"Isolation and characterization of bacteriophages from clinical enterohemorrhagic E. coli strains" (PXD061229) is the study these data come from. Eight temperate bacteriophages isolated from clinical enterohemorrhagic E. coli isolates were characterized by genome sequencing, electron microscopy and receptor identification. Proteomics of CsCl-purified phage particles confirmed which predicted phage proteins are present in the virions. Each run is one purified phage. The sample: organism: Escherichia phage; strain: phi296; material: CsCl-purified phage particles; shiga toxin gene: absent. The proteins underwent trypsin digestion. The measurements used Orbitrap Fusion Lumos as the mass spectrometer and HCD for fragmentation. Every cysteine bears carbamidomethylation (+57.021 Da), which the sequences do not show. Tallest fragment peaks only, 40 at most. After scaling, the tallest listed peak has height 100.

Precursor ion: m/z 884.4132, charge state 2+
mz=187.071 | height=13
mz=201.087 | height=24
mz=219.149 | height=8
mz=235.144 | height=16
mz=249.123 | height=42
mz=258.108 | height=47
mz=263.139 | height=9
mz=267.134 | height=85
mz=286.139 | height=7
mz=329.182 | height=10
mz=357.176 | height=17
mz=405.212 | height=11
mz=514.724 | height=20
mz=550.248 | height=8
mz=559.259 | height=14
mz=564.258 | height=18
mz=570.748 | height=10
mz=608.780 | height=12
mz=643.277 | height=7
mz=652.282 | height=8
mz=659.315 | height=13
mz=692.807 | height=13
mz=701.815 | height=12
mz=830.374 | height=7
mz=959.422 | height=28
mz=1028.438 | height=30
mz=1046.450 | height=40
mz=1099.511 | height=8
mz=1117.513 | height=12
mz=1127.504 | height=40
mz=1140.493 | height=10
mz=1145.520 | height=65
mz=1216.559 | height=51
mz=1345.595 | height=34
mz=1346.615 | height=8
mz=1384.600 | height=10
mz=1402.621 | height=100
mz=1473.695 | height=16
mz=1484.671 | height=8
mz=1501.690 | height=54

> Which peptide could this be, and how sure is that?
VYTGTHGNESVAEGVFT, high, 99%

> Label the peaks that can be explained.
int. EG	187.07
int. AE	201.09
a2+	235.14
y2-H2O+	249.12
int. AEG	258.11
b2+	263.14
y2+	267.13
int. EGV	286.14
int. VAEG	357.18
y4-H2O+	405.21
b10-H2O++	514.72
b11-H2O++	564.26
b12++	608.78
b6+	659.32
b14-H2O++	692.81
b14++	701.82
b8+	830.37
b9+	959.42
b10-H2O+	1028.44
b10+	1046.45
b11-H2O+	1127.50
b11+	1145.52
b12+	1216.56
b13+	1345.60
b14-H2O+	1384.60
b14+	1402.62
a15+	1473.70
b15-NH3+	1484.67
b15+	1501.69

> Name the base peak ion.
The peak at m/z 1402.621 is assigned to b14+, which represents the first 14 residues (VYTGTHGNESVAEG), charge 1+.

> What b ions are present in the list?
b2, b6, b8, b9, b10, b11, b12, b13, b14 and b15.

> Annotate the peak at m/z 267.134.
At m/z 267.134 the ion is y2+, which denotes the last 2 residues (FT), charge 1+.